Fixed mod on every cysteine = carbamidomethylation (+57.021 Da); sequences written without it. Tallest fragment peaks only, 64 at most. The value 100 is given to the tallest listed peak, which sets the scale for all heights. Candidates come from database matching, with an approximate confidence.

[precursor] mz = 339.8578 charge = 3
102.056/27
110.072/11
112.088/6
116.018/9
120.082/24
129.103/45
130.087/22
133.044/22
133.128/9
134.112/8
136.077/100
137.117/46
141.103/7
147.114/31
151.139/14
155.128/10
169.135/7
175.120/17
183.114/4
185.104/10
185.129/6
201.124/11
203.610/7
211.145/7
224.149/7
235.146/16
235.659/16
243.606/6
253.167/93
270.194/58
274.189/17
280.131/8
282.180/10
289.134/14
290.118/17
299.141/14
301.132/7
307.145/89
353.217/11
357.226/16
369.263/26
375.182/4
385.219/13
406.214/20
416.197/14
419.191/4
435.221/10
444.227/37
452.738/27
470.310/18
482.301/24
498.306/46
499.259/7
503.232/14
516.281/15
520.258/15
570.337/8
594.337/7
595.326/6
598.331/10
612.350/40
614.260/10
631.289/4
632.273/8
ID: IRVENVCK
Reliability: firm, 99%
PTMs: only the fixed ones
Chemical formula: C42H76N14O13S
Precursor error: +7.7 ppm
Protein: Diphthine--ammonia ligase (DPH6, Q7L8W6)
Residues: 124-131
Protein's organism: Homo sapiens
Precursor neutral mass: 1016.552 Da
Order not fixed by the main ion series: none
What each peak is:
102.056/27 <Imm-E>
110.072/11 <?>
112.088/6 <Imm-R-NH3>
116.018/9 <?>
120.082/24 <?>
129.103/45 <y1-H2O+>
130.087/22 <y1-NH3+>
133.044/22 <Imm-C(cam)>
133.128/9 <?>
134.112/8 <?>
136.077/100 <?>
137.117/46 <?>
141.103/7 <?>
147.114/31 <y1+>
151.139/14 <?>
155.128/10 <?>
169.135/7 <?>
175.120/17 <?>
183.114/4 <?>
185.104/10 <?>
185.129/6 <?>
201.124/11 <?>
203.610/7 <y3++>
211.145/7 <?>
224.149/7 <?>
235.146/16 <?>
235.659/16 <?>
243.606/6 <?>
253.167/93 <b2-NH3+>
270.194/58 <b2+>
274.189/17 <?>
280.131/8 <?>
282.180/10 <?>
289.134/14 <y2-H2O+>
290.118/17 <y2-NH3+>
299.141/14 <?>
301.132/7 <?>
307.145/89 <y2+>
353.217/11 <?>
357.226/16 <?>
369.263/26 <b3+>
375.182/4 <?>
385.219/13 <int. RVE>
406.214/20 <y3+>
416.197/14 <?>
419.191/4 <?>
435.221/10 <?>
444.227/37 <y7-NH3++>
452.738/27 <y7++>
470.310/18 <a4+>
482.301/24 <?>
498.306/46 <b4+>
499.259/7 <?>
503.232/14 <y4-NH3+>
516.281/15 <?>
520.258/15 <y4+>
570.337/8 <?>
594.337/7 <b5-H2O+>
595.326/6 <b5-NH3+>
598.331/10 <?>
612.350/40 <b5+>
614.260/10 <?>
631.289/4 <y5-H2O+>
632.273/8 <y5-NH3+>

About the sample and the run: The sample was prepared from Homo sapiens. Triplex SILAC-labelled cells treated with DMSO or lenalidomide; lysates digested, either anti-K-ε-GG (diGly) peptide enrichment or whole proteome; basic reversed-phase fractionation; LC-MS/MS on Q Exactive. Experimental condition: extract: whole proteome; method: triplex SILAC (light/medium/heavy), basic reversed-phase fractionation, Q Exactive; silac mix: light DMSO, medium lenalidomide 1 uM, heavy lenalidomide 10 uM; fraction: 18. Protein digestion was performed with trypsin. The experiment used HCD for fragmentation.